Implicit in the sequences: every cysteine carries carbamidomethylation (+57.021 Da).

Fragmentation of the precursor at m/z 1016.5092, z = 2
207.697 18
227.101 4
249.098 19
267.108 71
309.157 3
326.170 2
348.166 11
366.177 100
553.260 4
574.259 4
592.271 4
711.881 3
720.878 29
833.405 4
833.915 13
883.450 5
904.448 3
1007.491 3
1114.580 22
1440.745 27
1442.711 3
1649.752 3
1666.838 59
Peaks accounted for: y8 (833.405); y9 +A (904.448); y11 +PL (1114.580); y15 (1440.745); y15²⁺ (720.878); y17 +PE (1666.838); y17²⁺ (833.915); y18²⁺ +V (883.450); b2 +EH (267.108); b3 +V (366.177); b5 +PE (592.271); y15-H2O²⁺ (711.881); b2-H2O (249.098); b3-H2O (348.166); b5-H2O (574.259); parent-H2O²⁺ (1007.491); internal-PE (227.101); internal-VPE (326.170); internal-PEPGTA (553.260)
Possible identities:
#1 EHVPEPGTAPLAGNSIATDR, probability 90%
Formula: C86H138N26O31 | Error: +0.8 ppm | Intensity explained: 93% | Cleavages seen: 6 of 19 | Protein match: Oligoribonuclease (RAM_36335, A0A9R0P3T5) | Taxon: Amycolatopsis mediterranei

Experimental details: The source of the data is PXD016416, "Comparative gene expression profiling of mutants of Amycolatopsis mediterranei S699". Species sampled: Amycolatopsis mediterranei S699. Proteins were subjected to digestion with trypsin. The mass spectrometer used for acquisition was Q Exactive.